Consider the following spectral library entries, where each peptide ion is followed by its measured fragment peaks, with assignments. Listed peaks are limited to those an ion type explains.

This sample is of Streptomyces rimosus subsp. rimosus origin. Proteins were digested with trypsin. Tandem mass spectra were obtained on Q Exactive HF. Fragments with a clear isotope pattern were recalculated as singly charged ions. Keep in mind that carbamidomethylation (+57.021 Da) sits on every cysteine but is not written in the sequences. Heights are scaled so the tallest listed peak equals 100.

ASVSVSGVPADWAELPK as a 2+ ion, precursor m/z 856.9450
129.103	5 (y1-H2O)
159.076	7 (b2)
159.091	17 (W immonium)
159.113	6 (internal SV-CO)
169.098	8 (internal PA)
187.108	13 (internal SV)
240.135	19 (b3-H2O)
244.166	15 (y2)
256.130	8 (internal SVS-H2O)
274.141	6 (internal SVS)
284.125	12 (internal PAD)
302.114	7 (internal DW)
327.168	36 (b4-H2O)
345.179	10 (b4)
357.250	5 (y3)
373.152	11 (internal ADW)
426.238	7 (b5-H2O)
470.208	13 (internal PADW)
486.297	6 (y4)
500.254	5 (internal WAEL)
541.239	8 (internal PADWA)
557.336	5 (y5)
570.290	7 (b7-H2O)
670.285	29 (internal PADWAE)
743.412	15 (y6)
1026.527	100 (y9)
1125.596	8 (y10)
1182.620	20 (y11)
1269.653	43 (y12)
1368.727	6 (y13)
1455.753	7 (y14)
Match confidence: 99%

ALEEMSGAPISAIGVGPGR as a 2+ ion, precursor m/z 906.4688
215.139	2 (internal LE-CO)
231.098	2 (internal EE-CO)
241.082	2 (internal EE-H2O)
243.134	3 (internal LE)
259.093	8 (internal EE)
314.171	7 (b3)
329.191	3 (y3)
386.215	15 (y4)
390.133	4 (internal EEM)
443.214	8 (b4)
485.284	2 (y5)
542.306	13 (y6)
655.389	5 (y7)
718.310	2 (b7)
726.427	3 (y8)
771.335	2 (b8-H2O)
789.344	3 (b8)
813.460	11 (y9)
926.548	2 (y10)
1005.587	1 (y11-H2O)
1023.597	100 (y11)
1094.636	11 (y12)
1151.656	29 (y13)
1238.689	40 (y14)
1369.729	14 (y15)
1498.772	5 (y16)
Match confidence: 99%

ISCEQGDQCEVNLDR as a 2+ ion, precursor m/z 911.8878
133.044	18 (C(cam) immonium)
173.129	10 (a2)
175.119	30 (y1)
201.124	9 (b2)
240.098	4 (internal EQ-H2O)
248.071	14 (internal SC)
258.109	6 (internal EQ)
262.085	10 (internal CE-CO)
273.120	3 (y2-NH3)
290.081	15 (internal CE)
290.146	15 (y2)
343.144	22 (b3-H2O)
361.157	5 (b3)
377.114	8 (internal SCE)
403.230	13 (y3)
418.140	11 (internal CEQ)
429.172	4 (internal QGDQ)
490.200	6 (b4)
505.177	6 (internal SCEQ)
517.276	49 (y4)
616.344	20 (y5)
745.388	17 (y6)
905.418	34 (y7)
1016.453	13 (y8-NH3)
1033.478	38 (y8)
1148.498	14 (y9)
1187.512	5 (y10-H2O)
1205.526	100 (y10)
1315.577	5 (y11-H2O)
1316.559	15 (y11-NH3)
1333.585	26 (y11)
1444.629	7 (y12-H2O)
1462.630	19 (y12)
1709.692	5 (y14)
Match confidence: 99%

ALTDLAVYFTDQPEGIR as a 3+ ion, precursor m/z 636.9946
136.076	30 (Y immonium)
143.118	3 (internal AV-CO)
157.134	32 (a2)
171.113	4 (internal AV)
175.119	11 (y1)
185.129	17 (b2)
189.088	3 (internal TD-CO)
201.124	3 (internal DL-CO)
217.082	10 (internal TD)
221.129	3 (internal FT-CO)
229.119	5 (internal DL)
235.145	3 (internal VY-CO)
244.093	3 (internal DQ)
249.124	3 (internal FT)
263.140	3 (internal VY)
283.145	12 (internal YF-CO)
284.196	3 (internal LAV)
300.157	11 (internal DLA)
311.140	5 (internal YF)
312.156	3 (internal LTD-H2O)
330.167	14 (internal LTD)
334.177	3 (internal AVY)
345.140	5 (internal TDQ)
345.225	19 (y3)
383.194	6 (b4-H2O)
401.203	17 (b4)
412.186	2 (internal YFT)
456.256	2 (y4-H2O)
474.268	10 (y4)
496.278	3 (b5-H2O)
514.291	4 (b5)
554.296	7 (y5-NH3)
567.317	7 (b6-H2O)
571.321	100 (y5)
585.326	10 (b6)
666.385	7 (b7-H2O)
681.369	8 (y6-H2O)
682.354	20 (y6-NH3)
684.393	6 (b7)
699.379	36 (y6)
797.381	4 (y7-NH3)
814.406	25 (y7)
829.444	6 (b8-H2O)
897.443	2 (y8-H2O)
898.430	3 (y8-NH3)
915.455	35 (y8)
1044.508	6 (y9-H2O)
1062.523	22 (y9)
1207.575	9 (y10-H2O)
1225.587	21 (y10)
1324.656	5 (y11)
Match confidence: 98%

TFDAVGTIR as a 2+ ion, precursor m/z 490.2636
72.082	60 (V immonium)
74.061	26 (a1)
86.097	75 (L/I immonium)
112.087	9 (R-NH3 immonium)
120.081	47 (F immonium)
143.118	7 (internal AV-CO)
158.093	10 (y1-NH3)
171.113	5 (internal AV)
175.120	83 (y1)
221.129	100 (a2)
249.123	16 (b2)
263.103	5 (internal FD)
271.176	9 (y2-NH3)
288.204	5 (y2)
364.152	16 (b3)
446.276	30 (y4)
545.341	16 (y5)
616.378	32 (y6)
713.395	4 (y7-H2O)
731.406	85 (y7)
Match confidence: 99%

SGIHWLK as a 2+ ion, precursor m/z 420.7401
60.045	15 (a1)
84.082	32 (K-NH3 immonium)
86.097	100 (L/I immonium)
110.072	38 (H immonium)
117.067	5 (a2)
129.103	35 (y1-H2O)
130.087	29 (y1-NH3)
145.061	6 (b2)
147.113	41 (y1)
159.092	8 (W immonium)
251.150	3 (internal IH)
260.197	6 (y2)
296.152	8 (internal HW-CO)
308.172	5 (internal GIH)
324.147	18 (internal HW)
367.210	4 (a4)
395.205	11 (b4)
437.231	6 (internal IHW)
446.279	13 (y3)
553.289	6 (a5)
581.285	9 (b5)
583.337	28 (y4)
694.365	4 (b6)
696.420	4 (y5)
753.446	8 (y6)
Match confidence: 99%